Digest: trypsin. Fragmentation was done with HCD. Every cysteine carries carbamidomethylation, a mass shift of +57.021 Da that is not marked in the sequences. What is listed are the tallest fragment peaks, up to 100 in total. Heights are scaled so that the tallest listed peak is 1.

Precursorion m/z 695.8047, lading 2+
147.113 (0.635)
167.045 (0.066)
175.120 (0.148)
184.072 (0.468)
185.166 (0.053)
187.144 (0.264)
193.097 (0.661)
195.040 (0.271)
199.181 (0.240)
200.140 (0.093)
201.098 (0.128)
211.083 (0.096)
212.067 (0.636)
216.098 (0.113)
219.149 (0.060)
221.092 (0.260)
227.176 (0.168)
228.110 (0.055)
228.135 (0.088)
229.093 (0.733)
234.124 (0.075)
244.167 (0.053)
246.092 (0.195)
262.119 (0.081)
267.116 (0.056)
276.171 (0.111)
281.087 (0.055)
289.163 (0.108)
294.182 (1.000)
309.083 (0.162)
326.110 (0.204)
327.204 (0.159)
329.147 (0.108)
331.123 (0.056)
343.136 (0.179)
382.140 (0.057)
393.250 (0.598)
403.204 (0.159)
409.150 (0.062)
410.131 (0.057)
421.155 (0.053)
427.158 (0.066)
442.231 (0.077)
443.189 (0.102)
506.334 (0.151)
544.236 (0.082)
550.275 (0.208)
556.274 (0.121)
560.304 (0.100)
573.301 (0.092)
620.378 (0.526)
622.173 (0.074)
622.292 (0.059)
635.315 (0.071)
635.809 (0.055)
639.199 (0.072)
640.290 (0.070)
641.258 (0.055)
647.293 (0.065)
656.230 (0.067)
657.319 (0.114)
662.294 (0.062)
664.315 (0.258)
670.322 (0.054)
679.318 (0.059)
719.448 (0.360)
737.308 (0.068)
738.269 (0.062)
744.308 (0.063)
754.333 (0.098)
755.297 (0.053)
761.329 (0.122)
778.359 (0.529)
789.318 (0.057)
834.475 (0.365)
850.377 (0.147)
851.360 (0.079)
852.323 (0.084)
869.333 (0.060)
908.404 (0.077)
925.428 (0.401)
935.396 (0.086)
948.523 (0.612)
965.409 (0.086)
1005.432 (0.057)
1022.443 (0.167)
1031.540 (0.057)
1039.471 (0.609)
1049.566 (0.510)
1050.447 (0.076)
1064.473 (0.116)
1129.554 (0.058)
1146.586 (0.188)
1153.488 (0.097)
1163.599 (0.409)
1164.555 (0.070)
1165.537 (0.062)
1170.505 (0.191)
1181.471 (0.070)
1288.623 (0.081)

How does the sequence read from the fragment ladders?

Taking the precursor at m/z 695.8047 with its charge of 2+, we get a neutral mass of 1389.595 Da.

From a start of water plus a proton (19.018), the y ions read from the C-terminal end:
y1 175.120: +156.102 = R
y2 289.163: +114.043 = N
y3 403.204: +114.041 = N
y4 550.275: +147.071 = F
y5 664.315: +114.040 = N
y6 778.359: +114.044 = N
y7 925.428: +147.069 = F
y8 1039.471: +114.043 = N
y9 1170.505: +131.034 = M
Last y ion to MH+: 220.10 = tentatively G + Y, order unknown

Partial sequence: [gap 220.10]MNFNNFNNR.

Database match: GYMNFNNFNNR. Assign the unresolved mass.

Gap 220.10 -> GY (220.085)
Calculated mass 1389.588 Da; observed 1389.595 Da.

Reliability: 99%
Peak labels: 175.120 is y_1+, 193.097 is a_2+, 221.092 is b_2+, 289.163 is y_2+, 403.204 is y_3+, 550.275 is y_4+, 647.293 is y_5-NH3+, 664.315 is y_5+, 761.329 is y_6-NH3+, 778.359 is y_6+, 908.404 is y_7-NH3+, 925.428 is y_7+, 1022.443 is y_8-NH3+, 1039.471 is y_8+, 1153.488 is y_9-NH3+, 1170.505 is y_9+
Probably mixed in: NNNTNDVNIVFK, charge 2, m/z 696.35; its peaks: 147.113 is y_1+, 229.093 is b_2+, 294.182 is y_2+, 343.136 is b_3+, 393.250 is y_3+, 506.334 is y_4+, 620.378 is y_5+, 719.448 is y_6+, 834.475 is y_7+, 1049.566 is y_9+, 1163.599 is y_10+